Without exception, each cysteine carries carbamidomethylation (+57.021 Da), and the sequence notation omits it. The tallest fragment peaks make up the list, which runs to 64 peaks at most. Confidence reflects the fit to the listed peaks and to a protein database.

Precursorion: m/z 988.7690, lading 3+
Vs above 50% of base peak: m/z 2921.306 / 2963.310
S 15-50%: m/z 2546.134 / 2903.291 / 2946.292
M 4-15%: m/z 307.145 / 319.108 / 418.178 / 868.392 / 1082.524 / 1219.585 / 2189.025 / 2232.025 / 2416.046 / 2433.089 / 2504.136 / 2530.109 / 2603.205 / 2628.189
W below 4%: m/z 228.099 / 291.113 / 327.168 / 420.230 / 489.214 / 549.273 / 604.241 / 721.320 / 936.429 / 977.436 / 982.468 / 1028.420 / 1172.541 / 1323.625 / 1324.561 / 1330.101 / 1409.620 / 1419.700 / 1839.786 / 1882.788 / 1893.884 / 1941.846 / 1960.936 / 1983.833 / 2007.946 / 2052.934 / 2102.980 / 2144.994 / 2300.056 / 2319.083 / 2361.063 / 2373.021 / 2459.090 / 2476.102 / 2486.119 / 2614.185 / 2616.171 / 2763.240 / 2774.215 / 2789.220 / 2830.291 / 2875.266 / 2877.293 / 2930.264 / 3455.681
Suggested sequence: no reliable match

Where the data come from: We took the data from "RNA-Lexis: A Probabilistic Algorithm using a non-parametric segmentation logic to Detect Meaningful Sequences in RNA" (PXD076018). Taxonomy: Homo sapiens. The proteins had been digested by trypsin. Acquisition was done on Orbitrap Exploris 480. Fragments with a clear isotope pattern were recalculated as singly charged ions.